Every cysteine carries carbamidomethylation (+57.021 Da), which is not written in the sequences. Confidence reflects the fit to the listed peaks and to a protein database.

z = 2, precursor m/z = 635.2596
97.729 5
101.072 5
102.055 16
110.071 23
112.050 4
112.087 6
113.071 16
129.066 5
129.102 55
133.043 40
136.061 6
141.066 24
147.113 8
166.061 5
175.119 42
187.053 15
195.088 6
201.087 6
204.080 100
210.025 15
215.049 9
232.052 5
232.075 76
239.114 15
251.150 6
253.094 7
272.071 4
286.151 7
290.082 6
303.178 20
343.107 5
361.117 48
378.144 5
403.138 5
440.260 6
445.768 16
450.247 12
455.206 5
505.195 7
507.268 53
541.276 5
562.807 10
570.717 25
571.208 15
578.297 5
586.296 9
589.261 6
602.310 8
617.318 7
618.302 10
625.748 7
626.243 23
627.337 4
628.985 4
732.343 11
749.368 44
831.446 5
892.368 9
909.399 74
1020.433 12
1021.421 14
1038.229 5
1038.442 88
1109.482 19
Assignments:
175.119 y(1)
303.178 y(2)
450.247 y(3)
507.268 y(4)
749.368 y(6)
909.399 y(7)
455.206 y(7)++
1038.442 y(8)
1109.482 y(9)
232.075 b(2)
361.117 b(3)
286.151 y(2)-NH3
618.302 y(5)-NH3
732.343 y(6)-NH3
892.368 y(7)-NH3
1020.433 y(8)-H2O
1021.421 y(8)-NH3
343.107 b(3)-H2O
133.043 a(1)
204.080 a(2)
201.087 int AE
272.071 int EC-H2O
290.082 int EC
403.138 int CNQ
101.072 immonium Q
102.055 immonium E
112.087 immonium R-NH3
Peptide call: CAECNQGFQR
Certainty: high
Lower-ranked matches: none in contention
PTMs: only the fixed ones
Monoisotopic mass: 1268.5026 Da
Error: +1.6 ppm
Bond coverage: 8 of 9
Neutral mass: 1268.505 Da
Order not fixed by the main ion series: N5-Q6

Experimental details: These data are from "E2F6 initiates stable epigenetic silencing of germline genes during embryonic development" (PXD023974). Sample organism: Mus musculus. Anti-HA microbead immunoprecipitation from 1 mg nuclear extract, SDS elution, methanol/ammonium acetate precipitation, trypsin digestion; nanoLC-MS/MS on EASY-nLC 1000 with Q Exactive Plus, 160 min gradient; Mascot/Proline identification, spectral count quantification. Conditions of this sample: strain: E14TG2a embryonic stem cells; material: nuclear extract; genotype: 3xHA-E2F6 expressing; treatment: anti-HA immunoprecipitation. Spectrometer: Q Exactive Plus.